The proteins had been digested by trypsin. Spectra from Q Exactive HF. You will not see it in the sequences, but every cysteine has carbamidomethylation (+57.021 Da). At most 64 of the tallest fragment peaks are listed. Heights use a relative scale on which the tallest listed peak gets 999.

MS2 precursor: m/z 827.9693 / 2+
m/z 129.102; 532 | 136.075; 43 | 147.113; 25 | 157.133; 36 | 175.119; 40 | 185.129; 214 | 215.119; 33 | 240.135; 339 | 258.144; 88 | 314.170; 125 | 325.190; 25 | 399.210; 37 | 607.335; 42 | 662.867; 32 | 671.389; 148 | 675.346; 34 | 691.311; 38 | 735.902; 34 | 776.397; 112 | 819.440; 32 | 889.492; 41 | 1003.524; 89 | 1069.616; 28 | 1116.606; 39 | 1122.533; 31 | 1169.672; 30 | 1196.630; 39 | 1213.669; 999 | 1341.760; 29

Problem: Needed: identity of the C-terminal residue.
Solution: R, that is, arginine.

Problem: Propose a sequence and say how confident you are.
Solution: IAEKPLNLTYIHSR
Confidence: confident, 99%

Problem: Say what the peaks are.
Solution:
- imm(Y), 136.075
- a2, 157.133
- y1, 175.119
- b2, 185.129
- int(EK-H2O), 240.135
- int(EK), 258.144
- b3, 314.170
- y3, 399.210
- y10²⁺, 607.335
- y11-NH3²⁺, 662.867
- y11²⁺, 671.389
- y5, 675.346
- y12²⁺, 735.902
- y6, 776.397
- precursor-NH3²⁺, 819.440
- y7, 889.492
- y8, 1003.524
- y9, 1116.606
- y10-NH3, 1196.630
- y10, 1213.669
- y11, 1341.760

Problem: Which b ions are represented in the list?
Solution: b2 and b3.

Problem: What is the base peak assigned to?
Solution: m/z 1213.669 represents y10, namely the last 10 residues (PLNLTYIHSR), charge 1+.

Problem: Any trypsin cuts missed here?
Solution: Missed cleavages: none.